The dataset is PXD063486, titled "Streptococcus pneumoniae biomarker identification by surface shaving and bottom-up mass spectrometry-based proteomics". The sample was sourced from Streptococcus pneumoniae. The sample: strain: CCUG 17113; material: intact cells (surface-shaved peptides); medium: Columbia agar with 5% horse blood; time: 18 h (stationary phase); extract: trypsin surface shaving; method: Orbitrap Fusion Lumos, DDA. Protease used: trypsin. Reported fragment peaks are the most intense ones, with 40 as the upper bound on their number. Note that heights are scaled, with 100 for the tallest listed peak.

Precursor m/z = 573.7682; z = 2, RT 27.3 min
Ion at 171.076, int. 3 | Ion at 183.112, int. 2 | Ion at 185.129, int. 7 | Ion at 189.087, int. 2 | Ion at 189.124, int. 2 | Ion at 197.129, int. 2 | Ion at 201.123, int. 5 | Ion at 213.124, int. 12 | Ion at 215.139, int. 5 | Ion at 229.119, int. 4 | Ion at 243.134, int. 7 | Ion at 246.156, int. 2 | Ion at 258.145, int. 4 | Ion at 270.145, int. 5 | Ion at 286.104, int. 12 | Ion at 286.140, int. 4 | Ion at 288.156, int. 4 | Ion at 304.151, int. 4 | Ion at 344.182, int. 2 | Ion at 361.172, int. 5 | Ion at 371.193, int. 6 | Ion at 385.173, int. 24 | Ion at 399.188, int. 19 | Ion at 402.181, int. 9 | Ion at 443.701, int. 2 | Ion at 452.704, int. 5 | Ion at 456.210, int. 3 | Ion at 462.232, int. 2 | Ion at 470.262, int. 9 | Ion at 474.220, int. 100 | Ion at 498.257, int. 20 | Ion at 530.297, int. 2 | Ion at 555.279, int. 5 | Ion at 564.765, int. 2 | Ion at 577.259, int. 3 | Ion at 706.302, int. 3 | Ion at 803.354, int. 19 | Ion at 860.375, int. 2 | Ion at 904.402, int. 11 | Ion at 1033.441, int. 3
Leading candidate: IETPEDSEAR (0.99)
Monoisotopic mass: 1145.5200 Da; Bonds covered: 7 of 9; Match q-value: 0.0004
Ion assignments: a2 = 215.139; b2 = 243.134; y2 = 246.156; b3 = 344.182; y7++ = 402.181; y8-H2O++ = 443.701; y8++ = 452.704; y4 = 462.232; p-H2O++ = 564.765; y5 = 577.259; y6 = 706.302; y7 = 803.354; y8 = 904.402; y9 = 1033.441